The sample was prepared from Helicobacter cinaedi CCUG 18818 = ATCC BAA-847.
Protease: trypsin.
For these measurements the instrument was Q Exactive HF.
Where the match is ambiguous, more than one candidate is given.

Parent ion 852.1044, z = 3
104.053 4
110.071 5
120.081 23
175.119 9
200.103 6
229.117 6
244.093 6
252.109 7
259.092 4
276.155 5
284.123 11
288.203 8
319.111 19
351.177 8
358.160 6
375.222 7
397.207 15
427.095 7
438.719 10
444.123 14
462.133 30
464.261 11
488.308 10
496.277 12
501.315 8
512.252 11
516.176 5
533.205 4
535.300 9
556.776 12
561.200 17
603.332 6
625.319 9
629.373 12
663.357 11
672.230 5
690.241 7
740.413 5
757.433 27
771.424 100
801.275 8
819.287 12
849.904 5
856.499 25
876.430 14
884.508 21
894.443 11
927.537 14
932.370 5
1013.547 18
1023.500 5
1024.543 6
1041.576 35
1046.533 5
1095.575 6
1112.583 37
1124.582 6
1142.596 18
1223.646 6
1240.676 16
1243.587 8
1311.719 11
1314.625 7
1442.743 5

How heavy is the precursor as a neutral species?
2553.291 Da, found by subtracting 1.00728 from the m/z and multiplying the difference by 3.

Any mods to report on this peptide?
None.

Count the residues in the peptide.
The peptide has 24 residues.

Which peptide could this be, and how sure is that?
HNVLAQSGSFAMAQANAVQQNVLR
Assignment confidence: 99%
Other possibilities: -

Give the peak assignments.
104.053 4 imm(M)
110.071 5 imm(H)
120.081 23 imm(F)
175.119 9 y1
200.103 6 int(AQ)
229.117 6 n/a
244.093 6 n/a
252.109 7 b2
259.092 4 n/a
276.155 5 n/a
284.123 11 n/a
288.203 8 y2
319.111 19 n/a
351.177 8 b3
358.160 6 n/a
375.222 7 n/a
397.207 15 n/a
427.095 7 n/a
438.719 10 b9-H2O++
444.123 14 n/a
462.133 30 n/a
464.261 11 b4
488.308 10 n/a
496.277 12 n/a
501.315 8 y4
512.252 11 b10-H2O++
516.176 5 n/a
533.205 4 n/a
535.300 9 b5
556.776 12 b11++
561.200 17 n/a
603.332 6 n/a
625.319 9 n/a
629.373 12 y5
663.357 11 b6
672.230 5 n/a
690.241 7 n/a
740.413 5 n/a
757.433 27 y6
771.424 100 n/a
801.275 8 n/a
819.287 12 n/a
849.904 5 b17++
856.499 25 y7
876.430 14 b9-H2O
884.508 21 n/a
894.443 11 b9
927.537 14 y8
932.370 5 n/a
1013.547 18 n/a
1023.500 5 b10-H2O
1024.543 6 n/a
1041.576 35 y9
1046.533 5 n/a
1095.575 6 n/a
1112.583 37 n/a
1124.582 6 n/a
1142.596 18 n/a
1223.646 6 y11-NH3
1240.676 16 y11
1243.587 8 b12
1311.719 11 y12
1314.625 7 b13
1442.743 5 y13

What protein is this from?
Flagellin (flaB, A0AAI8MNV5), residues 488 to 511.

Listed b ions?
b2, b3, b4, b5, b6, b9, b11, b12, b13 and b17.

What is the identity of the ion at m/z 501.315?
Ion: y4. m/z: 501.315. Corresponds to the last 4 residues (NVLR), charge 1+.

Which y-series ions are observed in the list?
y1, y2, y4, y5, y6, y7, y8, y9, y11, y12 and y13.